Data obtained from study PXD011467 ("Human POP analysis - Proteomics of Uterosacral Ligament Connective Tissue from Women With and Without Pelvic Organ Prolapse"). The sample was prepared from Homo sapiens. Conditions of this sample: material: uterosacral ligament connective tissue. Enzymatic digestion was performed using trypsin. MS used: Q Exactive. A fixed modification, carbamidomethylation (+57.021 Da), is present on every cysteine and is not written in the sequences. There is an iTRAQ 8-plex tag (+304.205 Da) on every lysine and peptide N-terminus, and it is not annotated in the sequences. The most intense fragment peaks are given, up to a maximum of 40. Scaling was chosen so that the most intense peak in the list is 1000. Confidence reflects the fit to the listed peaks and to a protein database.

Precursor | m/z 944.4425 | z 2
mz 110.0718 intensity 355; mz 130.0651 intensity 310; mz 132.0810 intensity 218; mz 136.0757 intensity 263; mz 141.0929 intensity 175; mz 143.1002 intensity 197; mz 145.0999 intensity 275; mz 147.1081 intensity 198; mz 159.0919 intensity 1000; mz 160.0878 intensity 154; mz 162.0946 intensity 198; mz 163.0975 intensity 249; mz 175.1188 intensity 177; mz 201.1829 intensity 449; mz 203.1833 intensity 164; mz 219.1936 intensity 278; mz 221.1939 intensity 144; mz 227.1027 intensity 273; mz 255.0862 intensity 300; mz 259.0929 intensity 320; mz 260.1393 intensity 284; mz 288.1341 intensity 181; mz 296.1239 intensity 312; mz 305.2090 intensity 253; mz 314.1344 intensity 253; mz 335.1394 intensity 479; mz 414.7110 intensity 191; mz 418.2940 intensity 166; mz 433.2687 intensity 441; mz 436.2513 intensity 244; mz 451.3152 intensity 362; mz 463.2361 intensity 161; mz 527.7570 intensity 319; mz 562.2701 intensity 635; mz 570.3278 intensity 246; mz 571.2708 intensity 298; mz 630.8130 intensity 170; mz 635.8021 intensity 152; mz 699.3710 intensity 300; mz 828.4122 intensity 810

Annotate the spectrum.
110.0718  immonium H
159.0919  immonium W
296.1239  internal-PES-H2O
305.2090  intact tag
314.1344  internal-PES
433.2687  b1
527.7570  b6++
562.2701  b7-H2O++
570.3278  b2
571.2708  b7++
635.8021  b8-H2O++
699.3710  b3
828.4122  b4

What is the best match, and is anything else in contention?
* QHEEPESFFTWF (prob. 0.99)

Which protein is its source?
Protein SET (SET, Q01105), residues 195 to 206 (other genes whose proteins hold it: 1).

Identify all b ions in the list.
b1, b2, b3, b4, b6 and b7.